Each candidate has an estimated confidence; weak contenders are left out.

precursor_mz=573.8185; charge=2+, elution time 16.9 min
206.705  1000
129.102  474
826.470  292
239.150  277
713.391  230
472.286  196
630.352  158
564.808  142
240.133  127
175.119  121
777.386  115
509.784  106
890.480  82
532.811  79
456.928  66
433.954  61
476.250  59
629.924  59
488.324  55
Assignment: QKLM(ox)SAPLSR, probability 99%
Modified residues: oxidation on M4
Calculated mass: 1145.6227 Da
Neutral mass: 1145.622 Da
Labelled peaks: 175.12 [y1], 472.29 [y4], 630.35 [y6], 777.39 [y7], 890.48 [y8], 509.78 [y9++], 713.39 [y7-CH4SO], 826.47 [y8-CH4SO], 239.15 [b2-H2O], 240.13 [b2-NH3], 564.81 [prec-H2O++], 476.25 [int KLM(ox)S]

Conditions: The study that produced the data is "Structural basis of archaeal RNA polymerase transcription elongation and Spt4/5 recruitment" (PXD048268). The sample was taken from Pyrococcus furiosus. Cleaved with trypsin. Instrument used: Q Exactive HF.